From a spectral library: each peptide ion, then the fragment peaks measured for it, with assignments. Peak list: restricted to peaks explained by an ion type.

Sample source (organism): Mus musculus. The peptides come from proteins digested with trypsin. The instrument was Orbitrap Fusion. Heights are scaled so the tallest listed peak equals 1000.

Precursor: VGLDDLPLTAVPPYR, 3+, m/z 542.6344
136.076, 63 immonium Y
143.118, 80 GL-CO internal
145.097, 29 TA-CO internal
157.098, 46 b2
158.093, 24 y1-NH3
167.118, 19 PP-CO internal
171.113, 49 GL internal
173.093, 38 TA internal
175.119, 167 y1
183.150, 88 LP-CO internal
195.113, 46 PP internal
201.124, 21 LD-CO internal
211.145, 70 LP internal
215.139, 26 LT internal
229.119, 28 LD internal
233.129, 54 PY-CO internal
261.124, 69 PY internal
266.648, 132 y4 2+
268.167, 20 AVP internal
270.182, 23 b3
286.141, 38 GLD internal
294.182, 177 VPP internal
312.193, 51 PLT internal
321.157, 57 y2-NH3
338.184, 48 y2
344.147, 87 LDD internal
358.178, 56 PPY internal
365.219, 44 AVPP internal
383.230, 48 PLTA internal
385.209, 58 b4
401.169, 100 GLDD internal
418.210, 132 y3-NH3
435.237, 254 y3
482.226, 108 b5-H2O
498.287, 26 y9-H2O 2+
500.236, 116 b5
514.279, 45 y4-H2O
515.263, 216 y4-NH3
532.290, 1000 y4
585.327, 36 a6
595.310, 32 b6-H2O
613.321, 118 b6
631.359, 138 y5
702.396, 100 y6
803.444, 139 y7
995.572, 43 y9-H2O
1013.583, 57 y9
How sure: confident

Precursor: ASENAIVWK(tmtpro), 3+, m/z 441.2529
141.066, 54 b2-H2O
158.093, 61 NA-CO internal
159.077, 64 b2
159.092, 1000 immonium W
185.129, 41 AI internal
186.088, 157 NA internal
189.088, 54 SE-CO internal
199.072, 63 SE-H2O internal
217.083, 91 SE internal
226.083, 132 EN-H2O internal
244.094, 94 EN internal
270.110, 92 b3-H2O
297.120, 81 ENA-H2O internal
299.172, 78 NAI internal
305.215, 180 whole tag
310.691, 210 y2-NH3 2+
313.115, 71 SEN-H2O internal
315.131, 112 ENA internal
331.126, 133 SEN internal
374.169, 41 a4
384.153, 108 b4-H2O
385.138, 39 b4-NH3
402.163, 227 b4
445.205, 38 a5
451.322, 811 y1
455.190, 93 b5-H2O
456.173, 77 b5-NH3
473.201, 249 b5
637.401, 339 y2
736.469, 48 y3
How sure: confident

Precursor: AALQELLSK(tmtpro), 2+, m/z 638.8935
115.087, 57 a2
143.082, 98 b2
157.134, 40 AL-CO internal
185.129, 66 AL internal
215.139, 36 EL-CO internal
225.124, 58 EL-H2O internal
230.114, 85 QE-CO internal
240.099, 47 QE-H2O internal
242.150, 318 LQ internal
243.134, 54 EL internal
256.166, 195 b3
258.109, 271 QE internal
305.215, 83 whole tag
313.188, 38 ALQ internal
353.183, 80 LQE-H2O internal
367.198, 46 b4-NH3
371.193, 269 LQE internal
384.225, 63 b4
442.231, 77 ALQE internal
451.321, 391 y1
484.277, 38 LQEL internal
496.241, 54 b5-NH3
502.310, 44 y6-H2O 2+
513.268, 95 b5
538.354, 1000 y2
651.438, 630 y3
764.522, 311 y4
875.555, 54 y5-H2O
893.563, 131 y5
1004.599, 32 y6-NH3
1021.625, 34 y6
How sure: confident

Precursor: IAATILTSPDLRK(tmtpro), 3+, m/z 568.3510
157.134, 733 a2
185.129, 1000 b2
187.145, 336 TI-CO internal
197.129, 130 TI-H2O internal
215.139, 171 TI internal
256.167, 169 b3
305.215, 136 whole tag
339.204, 323 b4-H2O
357.215, 210 b4
360.758, 710 y3 2+
451.320, 181 y1
510.313, 154 y6 2+
560.837, 594 y7 2+
617.380, 692 y8 2+
673.923, 371 y9 2+
720.506, 211 y3
724.447, 137 y10 2+
759.963, 212 y11 2+
915.561, 172 y5-NH3
932.585, 139 y5
1120.668, 260 y7
How sure: confident